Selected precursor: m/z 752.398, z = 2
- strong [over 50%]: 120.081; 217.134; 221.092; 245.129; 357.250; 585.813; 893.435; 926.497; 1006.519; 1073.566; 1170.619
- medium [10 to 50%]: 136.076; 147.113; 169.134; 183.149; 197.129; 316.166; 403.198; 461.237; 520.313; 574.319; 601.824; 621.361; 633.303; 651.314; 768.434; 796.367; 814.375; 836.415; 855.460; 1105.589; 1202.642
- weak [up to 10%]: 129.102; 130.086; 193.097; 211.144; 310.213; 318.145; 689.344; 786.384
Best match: YGIPFASFTYPIK
Match confidence: very strong
Alternatives: none in contention
Formula: C76H106N14O18 | Monoisotopic mass: 1502.7810 Da | Bonds covered: 10 of 12 | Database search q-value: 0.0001 | Protein match: Chemotaxis protein (GQ588_03170, A0A857DFY5) | Location: 87-99 | Species: Dehalobacter restrictus | Precursor neutral mass: 1502.781 Da | Order not fixed by the main ion series: Y1-G2, P11-I12
Labelled peaks: 120.081 -> imm. F, 129.102 -> y1-H2O, 130.086 -> y1-NH3, 136.076 -> imm. Y, 147.113 -> y1, 183.149 -> internal IP-CO, 193.097 -> a2, 211.144 -> internal IP, 217.134 -> internal PF-CO, 221.092 -> b2, 245.129 -> internal PF, 316.166 -> b3-H2O, 357.250 -> y3, 403.198 -> internal PFAS, 520.313 -> y4, 585.813 -> y10++, 621.361 -> y5, 651.314 -> internal PFASFT, 768.434 -> y6, 855.460 -> y7, 926.497 -> y8, 1073.566 -> y9, 1170.619 -> y10

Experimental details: Sample organism: Dehalobacter restrictus. Sonication lysis, ultracentrifugation into soluble and membrane fractions, RapiGest, reduction/alkylation, Trypsin/LysC digestion, C18 stage tip; nanoLC C18 150 min gradient on Orbitrap Exploris 480, DDA top10 HCD. The sample was digested using trypsin. Fragment spectra were generated by HCD and measured on Orbitrap Exploris 480.